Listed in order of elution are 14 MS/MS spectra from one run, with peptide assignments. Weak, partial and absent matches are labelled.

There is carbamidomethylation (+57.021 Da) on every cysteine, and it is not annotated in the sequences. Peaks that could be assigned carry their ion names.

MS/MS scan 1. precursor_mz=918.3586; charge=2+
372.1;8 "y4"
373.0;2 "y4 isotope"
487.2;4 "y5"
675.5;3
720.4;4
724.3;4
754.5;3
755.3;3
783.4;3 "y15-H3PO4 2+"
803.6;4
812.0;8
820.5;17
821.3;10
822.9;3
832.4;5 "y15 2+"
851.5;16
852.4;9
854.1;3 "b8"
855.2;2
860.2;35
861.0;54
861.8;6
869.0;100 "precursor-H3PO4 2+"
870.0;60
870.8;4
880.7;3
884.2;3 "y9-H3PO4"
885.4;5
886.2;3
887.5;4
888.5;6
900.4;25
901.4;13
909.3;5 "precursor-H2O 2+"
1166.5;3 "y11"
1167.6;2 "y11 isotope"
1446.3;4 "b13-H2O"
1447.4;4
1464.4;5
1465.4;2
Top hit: ATTDNS(+79.97)PSS(+79.97)KAEDGPAK
How sure: 65%
Could also be: ATTDNS(+79.97)PS(+79.97)SKAEDGPAK, 20%
The site of the modification is ambiguous.
Species: Mus musculus

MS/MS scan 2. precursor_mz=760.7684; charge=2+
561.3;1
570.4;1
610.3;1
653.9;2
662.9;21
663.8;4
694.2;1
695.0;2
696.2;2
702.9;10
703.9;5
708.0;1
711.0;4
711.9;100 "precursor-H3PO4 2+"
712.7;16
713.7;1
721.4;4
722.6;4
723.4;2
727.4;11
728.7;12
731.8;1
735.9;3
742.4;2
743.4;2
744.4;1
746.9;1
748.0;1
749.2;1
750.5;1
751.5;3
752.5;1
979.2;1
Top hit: (-17.03)-QGDEES(+79.97)ENS(+79.97)VKR
How sure: 60%

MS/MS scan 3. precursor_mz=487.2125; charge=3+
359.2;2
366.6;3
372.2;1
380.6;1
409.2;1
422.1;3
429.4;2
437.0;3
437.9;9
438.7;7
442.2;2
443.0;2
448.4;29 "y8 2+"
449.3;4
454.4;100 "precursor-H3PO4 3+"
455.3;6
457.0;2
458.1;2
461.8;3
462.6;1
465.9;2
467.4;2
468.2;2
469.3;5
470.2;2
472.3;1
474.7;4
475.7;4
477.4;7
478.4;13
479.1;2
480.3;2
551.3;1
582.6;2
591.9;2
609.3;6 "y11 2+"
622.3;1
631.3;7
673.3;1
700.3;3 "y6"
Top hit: NKGPS(+79.97)PVSS(+79.97)EGIK
How sure: 50%
Could also be: NKGPS(+79.97)PVS(+79.97)SEGIK, 40%
The site of the modification is ambiguous.
Species: Mus musculus

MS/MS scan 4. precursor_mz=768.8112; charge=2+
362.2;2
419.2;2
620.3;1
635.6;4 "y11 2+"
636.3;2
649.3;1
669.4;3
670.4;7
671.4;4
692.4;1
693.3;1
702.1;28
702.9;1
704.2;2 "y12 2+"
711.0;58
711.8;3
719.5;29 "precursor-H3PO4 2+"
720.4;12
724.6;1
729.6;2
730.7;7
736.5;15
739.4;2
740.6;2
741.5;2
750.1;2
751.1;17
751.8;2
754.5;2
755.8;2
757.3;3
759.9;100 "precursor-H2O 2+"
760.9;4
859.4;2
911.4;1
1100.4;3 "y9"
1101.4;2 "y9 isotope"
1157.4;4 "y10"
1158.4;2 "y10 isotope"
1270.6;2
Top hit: EHLGPGSS(+79.97)QEMER
How sure: 80%
Could also be: EHLGPGS(+79.97)SQEMER, 15%
The site of the modification is ambiguous.
Species: Mus musculus

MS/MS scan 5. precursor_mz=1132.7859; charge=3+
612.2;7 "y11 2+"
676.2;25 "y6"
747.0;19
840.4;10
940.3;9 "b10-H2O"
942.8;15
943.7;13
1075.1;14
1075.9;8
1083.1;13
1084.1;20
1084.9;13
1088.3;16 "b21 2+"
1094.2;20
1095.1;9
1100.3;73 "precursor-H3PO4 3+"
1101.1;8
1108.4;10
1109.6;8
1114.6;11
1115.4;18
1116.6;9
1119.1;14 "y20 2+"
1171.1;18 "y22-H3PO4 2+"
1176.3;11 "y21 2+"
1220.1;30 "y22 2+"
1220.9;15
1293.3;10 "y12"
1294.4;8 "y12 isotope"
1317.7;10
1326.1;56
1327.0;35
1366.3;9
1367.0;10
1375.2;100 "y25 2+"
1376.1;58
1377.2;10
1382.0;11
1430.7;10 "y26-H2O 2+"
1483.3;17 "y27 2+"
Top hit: EGASSSEPNVSDYNS(+79.97)DNAAKADEACAPDTESK
How sure: 60%
Could also be: EGASSSEPNVS(+79.97)DYNSDNAAKADEACAPDTESK, 15%; EGASSSEPNVSDY(+79.97)NSDNAAKADEACAPDTESK, 10%
The site of the modification is ambiguous.
Species: Mus musculus

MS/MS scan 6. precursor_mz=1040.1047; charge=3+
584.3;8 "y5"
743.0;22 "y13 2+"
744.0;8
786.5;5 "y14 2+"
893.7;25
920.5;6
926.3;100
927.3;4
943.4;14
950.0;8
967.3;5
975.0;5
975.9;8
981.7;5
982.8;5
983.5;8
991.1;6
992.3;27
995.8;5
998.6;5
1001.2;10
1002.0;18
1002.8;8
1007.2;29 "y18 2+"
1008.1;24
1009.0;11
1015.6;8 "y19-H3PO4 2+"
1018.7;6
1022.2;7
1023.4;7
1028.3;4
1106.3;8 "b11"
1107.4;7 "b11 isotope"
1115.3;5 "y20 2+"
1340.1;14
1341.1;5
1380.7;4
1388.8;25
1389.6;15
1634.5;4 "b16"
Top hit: GGSLGCQTETDPDTQSPPYM(+15.99)GATS(+79.97)PPKDK
How sure: 45%

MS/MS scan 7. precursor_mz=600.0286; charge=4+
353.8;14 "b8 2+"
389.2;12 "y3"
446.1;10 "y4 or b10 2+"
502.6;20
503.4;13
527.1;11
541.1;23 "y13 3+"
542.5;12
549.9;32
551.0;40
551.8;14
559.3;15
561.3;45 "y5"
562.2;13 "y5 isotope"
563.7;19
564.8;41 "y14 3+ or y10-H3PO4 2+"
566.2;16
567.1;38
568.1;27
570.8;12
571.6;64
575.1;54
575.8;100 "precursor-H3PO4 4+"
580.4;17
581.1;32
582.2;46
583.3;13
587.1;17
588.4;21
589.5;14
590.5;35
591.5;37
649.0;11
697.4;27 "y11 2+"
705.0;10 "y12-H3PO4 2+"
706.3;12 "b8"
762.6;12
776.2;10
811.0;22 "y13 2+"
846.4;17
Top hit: KHGGGGIVANLS(+79.97)EQS(+79.97)LKDGVDR
How sure: 90%
Explained intensity: 33% | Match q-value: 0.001 | Species: Mus musculus

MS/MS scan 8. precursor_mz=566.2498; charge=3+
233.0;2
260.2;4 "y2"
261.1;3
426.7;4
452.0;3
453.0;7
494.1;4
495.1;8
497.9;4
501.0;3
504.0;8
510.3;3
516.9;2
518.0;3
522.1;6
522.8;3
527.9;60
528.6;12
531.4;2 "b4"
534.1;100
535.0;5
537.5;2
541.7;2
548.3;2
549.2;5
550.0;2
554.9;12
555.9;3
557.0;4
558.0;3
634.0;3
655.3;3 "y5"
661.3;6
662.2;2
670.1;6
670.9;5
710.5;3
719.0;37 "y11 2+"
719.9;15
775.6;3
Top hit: FLNRSS(+79.97)QES(+79.97)LDIK
How sure: 55%
Could also be: FLNRS(+79.97)SQES(+79.97)LDIK, 40%
The site of the modification is ambiguous.
Species: Mus musculus

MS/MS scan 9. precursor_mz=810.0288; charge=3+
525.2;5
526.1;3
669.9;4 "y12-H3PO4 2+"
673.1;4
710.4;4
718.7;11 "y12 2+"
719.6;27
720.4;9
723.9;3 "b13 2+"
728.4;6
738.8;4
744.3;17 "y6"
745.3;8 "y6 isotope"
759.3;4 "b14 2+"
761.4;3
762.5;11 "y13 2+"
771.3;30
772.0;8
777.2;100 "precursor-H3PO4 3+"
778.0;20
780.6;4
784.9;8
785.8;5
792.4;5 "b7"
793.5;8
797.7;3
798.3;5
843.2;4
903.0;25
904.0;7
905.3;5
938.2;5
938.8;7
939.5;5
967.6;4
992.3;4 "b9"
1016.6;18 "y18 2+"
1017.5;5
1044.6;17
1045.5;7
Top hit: SKT(+79.97)PPSNLSPIEDAS(+79.97)PTEELR
How sure: 45%
Could also be: S(+79.97)KTPPSNLSPIEDAS(+79.97)PTEELR, 30%; SKTPPS(+79.97)NLSPIEDAS(+79.97)PTEELR, 10%
The site of the modification is ambiguous.
Species: Mus musculus

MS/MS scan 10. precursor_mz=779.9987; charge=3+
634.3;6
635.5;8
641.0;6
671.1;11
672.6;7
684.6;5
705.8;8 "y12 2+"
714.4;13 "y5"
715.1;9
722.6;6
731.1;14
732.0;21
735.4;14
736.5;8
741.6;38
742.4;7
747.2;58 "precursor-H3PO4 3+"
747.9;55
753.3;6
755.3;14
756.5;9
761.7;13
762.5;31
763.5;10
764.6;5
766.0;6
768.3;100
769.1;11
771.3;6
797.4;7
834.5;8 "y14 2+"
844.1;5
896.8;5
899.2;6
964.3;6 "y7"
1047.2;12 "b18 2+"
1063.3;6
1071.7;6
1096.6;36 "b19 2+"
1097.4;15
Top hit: VAELEEEQSQGSSSYS(+79.97)DWVK
How sure: 30%
Could also be: VAELEEEQSQGSSS(+79.97)YSDWVK, 15%; VAELEEEQSQGS(+79.97)SSYSDWVK, 15%; VAELEEEQSQGSS(+79.97)SYSDWVK, 15%
The site of the modification is ambiguous.

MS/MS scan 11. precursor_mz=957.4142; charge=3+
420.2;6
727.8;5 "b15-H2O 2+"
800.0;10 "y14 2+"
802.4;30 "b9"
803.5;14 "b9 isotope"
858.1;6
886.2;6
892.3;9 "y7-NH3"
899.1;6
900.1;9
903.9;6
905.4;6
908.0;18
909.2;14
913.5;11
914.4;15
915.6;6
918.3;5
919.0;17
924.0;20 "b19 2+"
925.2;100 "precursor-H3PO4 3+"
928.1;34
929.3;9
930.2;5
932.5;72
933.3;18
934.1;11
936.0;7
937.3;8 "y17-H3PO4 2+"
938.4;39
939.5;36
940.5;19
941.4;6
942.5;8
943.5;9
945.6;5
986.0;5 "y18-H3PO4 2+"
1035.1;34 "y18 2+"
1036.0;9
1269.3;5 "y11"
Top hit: VPPGIGPAIPEEDTVESASDES(+79.97)LGES(+79.97)K
How sure: 15%
Could also be: VPPGIGPAIPEEDTVES(+79.97)ASDES(+79.97)LGESK, 10%; VPPGIGPAIPEEDTVES(+79.97)AS(+79.97)DESLGESK, 10%; VPPGIGPAIPEEDTVESAS(+79.97)DES(+79.97)LGESK, 5%
The site of the modification is ambiguous.

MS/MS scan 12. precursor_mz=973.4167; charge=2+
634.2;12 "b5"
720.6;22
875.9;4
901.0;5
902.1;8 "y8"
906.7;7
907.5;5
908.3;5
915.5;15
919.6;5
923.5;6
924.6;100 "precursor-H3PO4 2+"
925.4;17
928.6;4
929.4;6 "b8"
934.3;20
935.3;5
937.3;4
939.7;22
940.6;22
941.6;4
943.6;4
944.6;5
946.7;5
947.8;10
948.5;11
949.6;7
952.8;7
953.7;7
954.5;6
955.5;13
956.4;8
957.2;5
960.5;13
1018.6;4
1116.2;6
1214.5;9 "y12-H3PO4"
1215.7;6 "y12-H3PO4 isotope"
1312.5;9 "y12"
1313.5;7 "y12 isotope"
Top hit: GHYEFPVVDDLSS(+79.97)GDTK
How sure: 40%
Could also be: GHYEFPVVDDLS(+79.97)SGDTK, 30%; GHYEFPVVDDLSSGDT(+79.97)K, 15%
The site of the modification is ambiguous.

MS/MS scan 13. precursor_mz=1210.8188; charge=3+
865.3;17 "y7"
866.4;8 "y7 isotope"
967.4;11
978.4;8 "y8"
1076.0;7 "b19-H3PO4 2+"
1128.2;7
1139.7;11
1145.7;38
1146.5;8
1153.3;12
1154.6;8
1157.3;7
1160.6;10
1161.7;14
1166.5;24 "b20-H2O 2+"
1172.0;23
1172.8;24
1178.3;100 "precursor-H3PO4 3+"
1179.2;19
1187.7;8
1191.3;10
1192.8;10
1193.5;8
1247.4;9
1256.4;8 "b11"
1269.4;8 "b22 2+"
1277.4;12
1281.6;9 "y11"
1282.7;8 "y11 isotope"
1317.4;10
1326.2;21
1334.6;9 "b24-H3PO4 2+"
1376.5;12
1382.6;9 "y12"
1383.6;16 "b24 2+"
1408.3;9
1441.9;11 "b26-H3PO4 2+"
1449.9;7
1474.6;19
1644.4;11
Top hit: EQTGQM(+15.99)ADHLEGLS(+79.97)S(+79.97)DDEETSTDITNFNLEK
How sure: 25%
Could also be: EQT(+79.97)GQM(+15.99)ADHLEGLS(+79.97)SDDEETSTDITNFNLEK, 5%; EQT(+79.97)GQM(+15.99)ADHLEGLSS(+79.97)DDEETSTDITNFNLEK, 5%
The site of the modification is ambiguous.

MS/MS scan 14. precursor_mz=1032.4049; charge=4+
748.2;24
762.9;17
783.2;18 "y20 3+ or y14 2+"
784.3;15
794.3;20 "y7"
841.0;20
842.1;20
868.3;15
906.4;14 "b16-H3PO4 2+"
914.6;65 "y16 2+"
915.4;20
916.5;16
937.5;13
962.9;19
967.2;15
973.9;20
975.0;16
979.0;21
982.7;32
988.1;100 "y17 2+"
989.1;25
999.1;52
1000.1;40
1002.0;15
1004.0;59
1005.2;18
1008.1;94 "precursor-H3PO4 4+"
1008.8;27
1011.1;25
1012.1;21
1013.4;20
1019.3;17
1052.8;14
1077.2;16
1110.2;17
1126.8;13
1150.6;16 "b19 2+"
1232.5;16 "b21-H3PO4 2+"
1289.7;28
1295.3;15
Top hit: DQCCSGKGDMS(+79.97)DEDDENEFFDAPEIITM(+15.99)PENLGHK
How sure: 60%
Could also be: DQCCS(+79.97)GKGDMSDEDDENEFFDAPEIITM(+15.99)PENLGHK, 30%
The site of the modification is ambiguous.
Species: Mus musculus

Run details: Organism of origin: Mus musculus. Experimental condition: material: hippocampus; time: 9 months of age; extract: TiO2-enriched phosphopeptides. Digest: trypsin. MS instrument: LTQ Orbitrap Elite | fragmentation: CID. Fragment m/z values are accurate only to about 0.5.